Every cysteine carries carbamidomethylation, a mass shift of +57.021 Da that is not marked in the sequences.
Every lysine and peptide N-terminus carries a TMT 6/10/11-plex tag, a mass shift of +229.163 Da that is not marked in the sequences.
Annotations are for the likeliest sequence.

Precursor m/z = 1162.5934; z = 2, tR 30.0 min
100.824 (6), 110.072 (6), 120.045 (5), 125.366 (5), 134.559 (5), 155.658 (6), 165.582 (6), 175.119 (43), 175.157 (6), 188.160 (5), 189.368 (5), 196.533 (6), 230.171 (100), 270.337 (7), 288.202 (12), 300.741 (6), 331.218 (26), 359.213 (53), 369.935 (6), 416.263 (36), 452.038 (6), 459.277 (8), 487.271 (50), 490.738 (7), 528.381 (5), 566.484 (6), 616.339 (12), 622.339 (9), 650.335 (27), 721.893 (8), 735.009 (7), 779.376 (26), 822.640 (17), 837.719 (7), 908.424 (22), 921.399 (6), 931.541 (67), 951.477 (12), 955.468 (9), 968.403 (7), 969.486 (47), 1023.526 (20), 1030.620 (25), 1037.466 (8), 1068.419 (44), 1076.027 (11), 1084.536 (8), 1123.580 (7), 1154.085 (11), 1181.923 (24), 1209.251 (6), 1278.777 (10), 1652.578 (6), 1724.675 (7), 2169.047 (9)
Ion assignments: 175.119 (y1) | 230.171 (intact tag) | 331.218 (a1) | 359.213 (b1) | 416.263 (y3) | 459.277 (a2) | 487.271 (b2) | 616.339 (y5) | 622.339 (a3) | 650.335 (b3) | 779.376 (b4) | 908.424 (b5) | 1030.620 (y7) | 1037.466 (b6) | 1154.085 (parent-NH3++)
Proposed peptides: {"EQYEEEQEGKAELQR": "99%"}
PTMs: only the fixed ones
Chemical formula: C93[13C]8H160N24[15N]2O36
Calculated mass: 2323.1698 Da
Precursor mass error: +1.1 ppm
Share of listed intensity explained: 50%
Backbone bonds with an ion: 10 of 14
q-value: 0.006
Order taken from the database: Q7-E8, G9-K10, A11-E12, L13-Q14

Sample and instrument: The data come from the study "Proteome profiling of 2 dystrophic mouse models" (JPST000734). Species of origin: Mus musculus. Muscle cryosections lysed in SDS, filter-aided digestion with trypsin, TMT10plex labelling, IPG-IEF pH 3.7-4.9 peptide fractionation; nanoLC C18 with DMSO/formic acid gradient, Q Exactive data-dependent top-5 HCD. Experimental condition: strain: C57BL/6 background; material: tibialis anterior muscle; health: mixed: healthy and Duchenne muscular dystrophy models; time: 16 weeks of age; multiplexed genotypes: wild type, mdx, mdx52 (3 mice each); fraction: IEF fraction 32. The digestion used trypsin. Acquisition details: instrument Q Exactive, fragmentation HCD.